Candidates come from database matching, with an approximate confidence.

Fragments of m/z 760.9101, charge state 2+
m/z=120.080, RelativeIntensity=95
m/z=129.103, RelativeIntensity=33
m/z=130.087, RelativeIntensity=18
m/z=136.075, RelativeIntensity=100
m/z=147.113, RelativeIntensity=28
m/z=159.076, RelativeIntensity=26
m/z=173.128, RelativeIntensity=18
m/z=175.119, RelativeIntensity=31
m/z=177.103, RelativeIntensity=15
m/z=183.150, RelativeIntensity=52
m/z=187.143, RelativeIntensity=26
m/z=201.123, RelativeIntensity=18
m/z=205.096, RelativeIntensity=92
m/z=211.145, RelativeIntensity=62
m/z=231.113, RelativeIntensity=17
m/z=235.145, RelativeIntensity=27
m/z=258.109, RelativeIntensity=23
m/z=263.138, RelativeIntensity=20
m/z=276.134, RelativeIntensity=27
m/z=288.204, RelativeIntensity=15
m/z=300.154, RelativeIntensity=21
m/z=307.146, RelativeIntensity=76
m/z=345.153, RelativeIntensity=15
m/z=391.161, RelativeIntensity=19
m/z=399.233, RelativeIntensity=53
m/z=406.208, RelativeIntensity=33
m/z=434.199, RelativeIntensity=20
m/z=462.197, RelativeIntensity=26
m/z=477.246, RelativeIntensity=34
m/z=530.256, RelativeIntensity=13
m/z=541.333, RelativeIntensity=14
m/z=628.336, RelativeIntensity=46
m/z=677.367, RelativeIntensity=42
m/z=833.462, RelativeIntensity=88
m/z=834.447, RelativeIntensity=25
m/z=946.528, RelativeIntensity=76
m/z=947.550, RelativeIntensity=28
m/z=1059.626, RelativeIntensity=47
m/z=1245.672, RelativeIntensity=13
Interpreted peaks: 147.11: y1 +K, 307.15: y2 +C[+57.0215], 406.21: y3 +V, 477.25: y4 +A, 677.37: y6 +SL, 833.46: y8 +GV, 946.53: y9 +L, 1059.63: y10 +I, 1245.67: y12 +N[+0.9840]A, 205.10: b2 +FG, 276.13: b3 +A, 391.16: b4 +N[+0.9840], 462.20: b5 +A, 129.10: y1-H2O, 130.09: y1-NH3, 177.10: a2, 434.20: a5, 173.13: SL-CO internal, 201.12: SL internal, 258.11: AN[+0.9840]A internal, 300.15: N[+0.9840]AI internal, 120.08: imm(F)
Suggested sequence: FGAN[+0.9840]AILGVSLAVC[+57.0215]K (99%)
Calculated mass: 1519.8069 Da
Error: -0.8 ppm
Matched intensity: 60%
Precursor neutral mass: 1519.806 Da
Order not shown by the fragments: F1-G2, G8-V9, S10-L11

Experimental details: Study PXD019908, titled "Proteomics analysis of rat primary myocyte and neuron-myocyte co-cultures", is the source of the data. The biological material was derived from Rattus norvegicus. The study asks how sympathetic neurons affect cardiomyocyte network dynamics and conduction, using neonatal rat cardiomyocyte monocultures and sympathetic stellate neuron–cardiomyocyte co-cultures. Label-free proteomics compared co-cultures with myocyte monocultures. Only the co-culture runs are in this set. Sample details: material: neonatal cardiomyocyte and sympathetic neuron co-culture cells; treatment: co-culture with sympathetic stellate neurons. Protease used: trypsin. The data come from Q Exactive.